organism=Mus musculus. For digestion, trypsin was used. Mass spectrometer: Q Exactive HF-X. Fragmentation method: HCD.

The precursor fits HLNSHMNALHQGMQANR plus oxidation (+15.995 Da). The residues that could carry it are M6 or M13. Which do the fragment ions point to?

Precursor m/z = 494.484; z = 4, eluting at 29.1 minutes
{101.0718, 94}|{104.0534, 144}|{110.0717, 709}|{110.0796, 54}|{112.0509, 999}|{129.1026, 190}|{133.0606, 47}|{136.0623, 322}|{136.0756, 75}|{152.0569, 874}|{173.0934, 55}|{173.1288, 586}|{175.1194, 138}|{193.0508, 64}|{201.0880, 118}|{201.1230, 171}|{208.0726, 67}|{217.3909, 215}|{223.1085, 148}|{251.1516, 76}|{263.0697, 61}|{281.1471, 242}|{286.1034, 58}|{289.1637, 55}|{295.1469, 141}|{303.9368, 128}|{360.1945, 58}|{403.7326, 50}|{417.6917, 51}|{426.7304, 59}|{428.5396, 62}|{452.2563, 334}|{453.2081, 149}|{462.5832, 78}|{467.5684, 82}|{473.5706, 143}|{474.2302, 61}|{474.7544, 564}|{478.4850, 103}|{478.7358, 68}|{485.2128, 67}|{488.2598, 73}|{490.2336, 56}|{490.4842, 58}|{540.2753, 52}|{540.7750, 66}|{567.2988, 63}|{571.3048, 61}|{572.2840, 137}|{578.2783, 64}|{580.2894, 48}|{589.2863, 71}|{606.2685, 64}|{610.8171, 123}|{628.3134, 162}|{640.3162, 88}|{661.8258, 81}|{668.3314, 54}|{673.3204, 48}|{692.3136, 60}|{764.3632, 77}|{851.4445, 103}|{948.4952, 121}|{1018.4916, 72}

The site is M13: HLNSHMNALHQGM[Oxidation]QANR. b8^2 at 453.2081, b10^2 at 578.2783 and b9 at 1018.4916 can be explained by M13 but not by M6.

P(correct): 0.99
Ions assigned: Q immonium (101.07); M immonium (104.05); H immonium (110.07); y1 (175.12); b2 (251.15); y2 (289.16); b5^2 (295.15); b7^2 (417.69); b11^3 (428.54); b8^2 (453.21); p-64^4 (478.49); p-64^4 iso1 (478.74); y4 (488.26); p-17^4 (490.23); p-17^4 iso1 (490.48); b10^2 (578.28); b5 (589.29); y6 (692.31); b9 (1018.49)